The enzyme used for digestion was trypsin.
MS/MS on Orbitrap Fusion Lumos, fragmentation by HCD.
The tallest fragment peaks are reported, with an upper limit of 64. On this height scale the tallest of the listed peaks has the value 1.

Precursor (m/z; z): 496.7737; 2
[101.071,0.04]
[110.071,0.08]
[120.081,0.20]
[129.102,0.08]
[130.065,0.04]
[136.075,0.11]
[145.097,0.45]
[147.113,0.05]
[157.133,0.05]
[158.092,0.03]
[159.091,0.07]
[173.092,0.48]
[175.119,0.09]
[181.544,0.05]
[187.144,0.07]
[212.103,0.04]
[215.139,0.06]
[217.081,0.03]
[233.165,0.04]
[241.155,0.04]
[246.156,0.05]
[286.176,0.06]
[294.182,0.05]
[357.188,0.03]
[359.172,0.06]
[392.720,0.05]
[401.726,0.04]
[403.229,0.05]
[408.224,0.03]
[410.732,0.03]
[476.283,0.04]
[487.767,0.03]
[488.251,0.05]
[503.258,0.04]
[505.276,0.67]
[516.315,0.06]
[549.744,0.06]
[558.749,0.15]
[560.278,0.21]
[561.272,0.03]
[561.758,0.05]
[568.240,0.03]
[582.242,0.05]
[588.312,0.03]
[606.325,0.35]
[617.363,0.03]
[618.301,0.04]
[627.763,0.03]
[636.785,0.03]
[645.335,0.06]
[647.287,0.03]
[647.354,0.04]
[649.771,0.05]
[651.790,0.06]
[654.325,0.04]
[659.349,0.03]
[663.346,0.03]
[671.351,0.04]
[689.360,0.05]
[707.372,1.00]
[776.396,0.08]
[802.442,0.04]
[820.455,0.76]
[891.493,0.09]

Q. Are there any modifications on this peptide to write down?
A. No modification to report.

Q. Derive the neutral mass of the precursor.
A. 991.533 Da; that is (m/z − 1.00728) times 2.

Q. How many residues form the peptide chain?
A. 9 residues long.

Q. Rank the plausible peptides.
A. TAITTPNFK
Confidence in the match: 0.99

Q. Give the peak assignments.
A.
mz,ion
120.08,immonium F
129.10,y1-H2O
145.10,a2
147.11,y1
173.09,b2
187.14,IT-CO internal
212.10,PN internal
215.14,IT internal
286.18,b3
294.18,y2
359.17,PNF internal
401.73,y7-H2O++
408.22,y3
410.73,y7++
487.77,p-H2O++
488.25,y4-NH3
505.28,y4
588.31,y5-H2O
606.33,y5
689.36,y6-H2O
707.37,y6
802.44,y7-H2O
820.46,y7
891.49,y8

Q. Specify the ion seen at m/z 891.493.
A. The ion y8 accounts for m/z 891.493: the last 8 residues (AITTPNFK), charge 1+.